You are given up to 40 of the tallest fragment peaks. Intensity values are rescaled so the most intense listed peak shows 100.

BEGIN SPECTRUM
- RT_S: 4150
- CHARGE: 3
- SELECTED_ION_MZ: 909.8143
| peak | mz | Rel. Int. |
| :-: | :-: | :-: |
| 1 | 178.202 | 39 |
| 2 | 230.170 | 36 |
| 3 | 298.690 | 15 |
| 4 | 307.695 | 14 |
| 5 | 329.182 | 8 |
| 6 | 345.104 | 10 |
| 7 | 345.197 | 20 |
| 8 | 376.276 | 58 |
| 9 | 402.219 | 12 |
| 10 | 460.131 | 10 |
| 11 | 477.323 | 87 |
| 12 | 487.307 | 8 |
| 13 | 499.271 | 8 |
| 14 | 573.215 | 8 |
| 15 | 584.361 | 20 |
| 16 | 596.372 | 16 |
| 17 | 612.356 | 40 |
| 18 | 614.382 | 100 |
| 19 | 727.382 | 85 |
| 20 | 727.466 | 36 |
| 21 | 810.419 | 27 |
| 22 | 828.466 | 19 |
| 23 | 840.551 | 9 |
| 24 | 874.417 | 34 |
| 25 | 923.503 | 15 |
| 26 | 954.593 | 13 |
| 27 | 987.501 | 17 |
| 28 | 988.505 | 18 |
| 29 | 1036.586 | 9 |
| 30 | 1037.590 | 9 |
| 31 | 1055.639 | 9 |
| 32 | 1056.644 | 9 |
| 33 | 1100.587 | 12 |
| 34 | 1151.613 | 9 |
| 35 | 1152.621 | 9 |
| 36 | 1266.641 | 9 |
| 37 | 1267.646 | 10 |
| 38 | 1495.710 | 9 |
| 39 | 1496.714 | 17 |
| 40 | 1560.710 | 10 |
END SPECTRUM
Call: [+229.1629]-DGPLNM[+15.9949]ILDDGGDLTNLIHTK[+229.1629] selected as M+1 (prob. 90%)
Share of listed intensity explained: 58% | Neutral mass: 2726.421 Da (M+1 peak)
Assigned peaks:
- y3, 614.38
- y2, 477.32
- y1, 376.28
- b4, 612.36
- y4, 727.47
- cleaved tag, 230.17
- b1, 345.20
- a4, 584.36
- y3-H2O, 596.37
- y3-H2O²⁺, 298.69
- y3²⁺, 307.70
- y6, 954.59
- b2, 402.22
- DDGG internal, 345.10
- y5, 840.55
- y7 iso1, 1056.64
- y7, 1055.64
- LTN internal, 329.18
- b3, 499.27

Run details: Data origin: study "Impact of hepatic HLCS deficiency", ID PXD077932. The specimen is from Mus musculus. The sample: run type: fraction series; material: liver; genotype: Hlcs floxed; time: 24 h fasted; tmt mix: eGFP-injected control and iCre-injected Hlcs liver knockout; fraction: 13. The protease here was trypsin. How were the spectra acquired? On Orbitrap Fusion Lumos, using HCD.